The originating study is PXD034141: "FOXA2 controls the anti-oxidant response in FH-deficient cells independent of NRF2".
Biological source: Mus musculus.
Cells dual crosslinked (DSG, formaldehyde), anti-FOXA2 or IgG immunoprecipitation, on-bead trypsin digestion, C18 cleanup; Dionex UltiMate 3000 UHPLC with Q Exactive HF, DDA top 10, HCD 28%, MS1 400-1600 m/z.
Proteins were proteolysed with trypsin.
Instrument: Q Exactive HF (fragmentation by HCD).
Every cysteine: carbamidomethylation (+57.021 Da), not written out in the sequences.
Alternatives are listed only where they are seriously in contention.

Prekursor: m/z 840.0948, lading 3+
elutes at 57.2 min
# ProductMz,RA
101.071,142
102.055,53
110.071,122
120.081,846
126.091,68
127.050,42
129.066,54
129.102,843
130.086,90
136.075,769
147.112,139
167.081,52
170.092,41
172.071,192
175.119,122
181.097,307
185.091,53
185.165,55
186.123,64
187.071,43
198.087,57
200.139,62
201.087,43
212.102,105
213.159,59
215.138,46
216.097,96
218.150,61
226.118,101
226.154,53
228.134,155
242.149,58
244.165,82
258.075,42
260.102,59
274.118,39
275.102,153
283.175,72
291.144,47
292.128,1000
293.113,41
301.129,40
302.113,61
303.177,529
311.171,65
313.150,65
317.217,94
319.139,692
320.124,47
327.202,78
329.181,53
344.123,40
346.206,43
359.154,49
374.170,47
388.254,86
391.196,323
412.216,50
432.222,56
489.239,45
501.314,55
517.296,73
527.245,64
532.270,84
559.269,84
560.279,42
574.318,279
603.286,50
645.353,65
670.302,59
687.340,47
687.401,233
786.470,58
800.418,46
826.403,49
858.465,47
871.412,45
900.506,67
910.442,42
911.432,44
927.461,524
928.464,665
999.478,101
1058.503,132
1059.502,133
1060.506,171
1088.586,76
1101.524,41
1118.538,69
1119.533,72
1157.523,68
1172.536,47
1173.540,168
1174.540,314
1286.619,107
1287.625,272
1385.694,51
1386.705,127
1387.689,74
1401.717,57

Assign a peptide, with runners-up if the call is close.
NGFIQSLKDDPSQSTNVLGEAK[Acetyl]K
Estimated probability: 0.90

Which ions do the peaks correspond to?
147.112,y1
317.217,y2
388.254,y3
517.296,y4
574.318,y5
687.401,y6
786.470,y7
900.506,y8
1088.586,y10
172.071,b2
319.139,b3
432.222,b4
560.279,b5
1118.538,b10
1101.524,b21^2+
129.102,y1-18
130.086,y1-17
301.129,b3-18
302.113,b3-17
291.144,a3
311.171,IQS-18 internal
313.150,PSQ internal
327.202,NVL internal
329.181,IQS internal
359.154,KDD internal
101.071,immonium Q
102.055,immonium E
120.081,immonium F
126.091,immonium K(ac)-17
1119.533,b10 13C

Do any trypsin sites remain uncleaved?
Count: 1. Location: after K8.